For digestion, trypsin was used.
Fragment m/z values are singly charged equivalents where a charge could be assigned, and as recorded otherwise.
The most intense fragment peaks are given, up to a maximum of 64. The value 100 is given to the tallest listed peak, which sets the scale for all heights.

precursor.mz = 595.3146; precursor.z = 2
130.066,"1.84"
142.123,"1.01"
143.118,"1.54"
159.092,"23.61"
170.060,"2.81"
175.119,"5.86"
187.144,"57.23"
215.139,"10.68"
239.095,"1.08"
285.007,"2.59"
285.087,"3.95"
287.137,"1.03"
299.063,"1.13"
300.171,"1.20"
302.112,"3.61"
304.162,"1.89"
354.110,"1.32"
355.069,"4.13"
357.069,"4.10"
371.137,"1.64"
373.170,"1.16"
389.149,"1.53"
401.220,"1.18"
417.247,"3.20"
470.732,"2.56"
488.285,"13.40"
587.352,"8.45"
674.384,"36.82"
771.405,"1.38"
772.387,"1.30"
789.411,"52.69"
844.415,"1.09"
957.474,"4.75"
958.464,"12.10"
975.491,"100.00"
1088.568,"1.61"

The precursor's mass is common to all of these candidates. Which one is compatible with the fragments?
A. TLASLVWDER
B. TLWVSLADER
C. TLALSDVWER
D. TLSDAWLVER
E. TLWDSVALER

Answer: E
b and y ions matched in the spectrum: 5 for A, 7 for B, 5 for C, 5 for D and 11 for E.

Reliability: 0.99
Fragment matches: 159.092 [imm(W)] | 175.119 [y1] | 187.144 [a2] | 215.139 [b2] | 287.137 [y2-NH3] | 300.171 [internal-LW] | 302.112 [internal-WD] | 304.162 [y2] | 371.137 [internal-WDS-H2O] | 373.170 [internal-DSVA] | 389.149 [internal-WDS] | 401.220 [b3] | 417.247 [y3] | 488.285 [y4] | 587.352 [y5] | 674.384 [y6] | 771.405 [y7-H2O] | 772.387 [y7-NH3] | 789.411 [y7] | 957.474 [y8-H2O] | 958.464 [y8-NH3] | 975.491 [y8] | 1088.568 [y9]